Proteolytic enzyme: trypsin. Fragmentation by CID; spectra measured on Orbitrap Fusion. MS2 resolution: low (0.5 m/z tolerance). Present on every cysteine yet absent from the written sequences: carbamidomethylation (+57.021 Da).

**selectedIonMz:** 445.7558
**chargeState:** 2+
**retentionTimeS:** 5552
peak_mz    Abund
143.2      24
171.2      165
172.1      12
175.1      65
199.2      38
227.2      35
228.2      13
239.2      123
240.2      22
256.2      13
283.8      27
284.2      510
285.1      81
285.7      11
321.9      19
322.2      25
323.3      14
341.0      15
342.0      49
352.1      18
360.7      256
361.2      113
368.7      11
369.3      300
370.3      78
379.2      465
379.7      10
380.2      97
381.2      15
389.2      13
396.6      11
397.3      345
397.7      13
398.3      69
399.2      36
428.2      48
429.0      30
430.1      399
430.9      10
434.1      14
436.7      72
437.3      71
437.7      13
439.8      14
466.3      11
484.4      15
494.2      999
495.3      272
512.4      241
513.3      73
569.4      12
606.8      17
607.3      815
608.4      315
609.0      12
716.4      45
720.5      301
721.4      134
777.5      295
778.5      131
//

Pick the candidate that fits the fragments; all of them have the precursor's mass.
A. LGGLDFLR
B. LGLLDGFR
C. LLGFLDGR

Candidate B: LGLLDGFR.

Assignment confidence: 0.99
Matched peaks: y4+ (494.2), y5+ (607.3), b3+ (284.2), y3+ (379.2), b4+ (397.3), y5+ isotope (608.4), y6+ (720.5), y7+ (777.5), y4+ isotope (495.3), y6++ (360.7), b5+ (512.4), b2+ (171.2), y6+ isotope (721.4), y7+ isotope (778.5), y3-H2O+ (361.2), b5+ isotope (513.3), prec-H2O++ (436.7), y1+ (175.1), b7+ (716.4), y2+ (322.2), a2+ (143.2)